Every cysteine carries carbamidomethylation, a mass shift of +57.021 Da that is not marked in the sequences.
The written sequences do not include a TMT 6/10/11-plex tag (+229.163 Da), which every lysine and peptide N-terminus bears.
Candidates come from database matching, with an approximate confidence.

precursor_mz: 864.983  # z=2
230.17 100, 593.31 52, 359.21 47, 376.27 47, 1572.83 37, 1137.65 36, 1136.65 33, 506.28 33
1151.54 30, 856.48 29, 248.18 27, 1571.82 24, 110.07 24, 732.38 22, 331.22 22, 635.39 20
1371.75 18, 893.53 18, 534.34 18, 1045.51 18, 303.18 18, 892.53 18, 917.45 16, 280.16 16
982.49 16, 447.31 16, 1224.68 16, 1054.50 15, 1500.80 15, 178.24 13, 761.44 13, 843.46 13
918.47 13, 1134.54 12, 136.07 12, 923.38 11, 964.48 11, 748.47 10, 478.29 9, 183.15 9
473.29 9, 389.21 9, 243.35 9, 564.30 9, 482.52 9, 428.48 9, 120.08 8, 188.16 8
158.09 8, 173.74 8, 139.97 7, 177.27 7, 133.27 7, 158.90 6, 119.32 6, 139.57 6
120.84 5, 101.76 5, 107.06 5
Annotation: whole tag = 230.17, b3+ = 593.31, b1+ = 359.21, y1+ = 376.27, y9+ iso1 = 1137.65, y9+ = 1136.65, b2+ = 506.28, a1+ = 331.22, y4+ = 635.39, y7+ iso1 = 893.53, y3+ = 534.34, y7+ = 892.53, y2+ = 447.31, y5+ = 748.47, a2+ = 478.29, imm F = 120.08
Best candidate: EFSPFGSITSAK - 0.99
Modifications: only the fixed ones | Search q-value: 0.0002 | Protein: Polyadenylate-binding protein (PABPC4, A0ABI8AHM2) | Stretches of unproven order: P4-F5, G6-S7

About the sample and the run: The sample was taken from Felis catus. Sample details: material: kidney cortex. Enzyme used for proteolysis: trypsin. Instrument used: Orbitrap Fusion Lumos.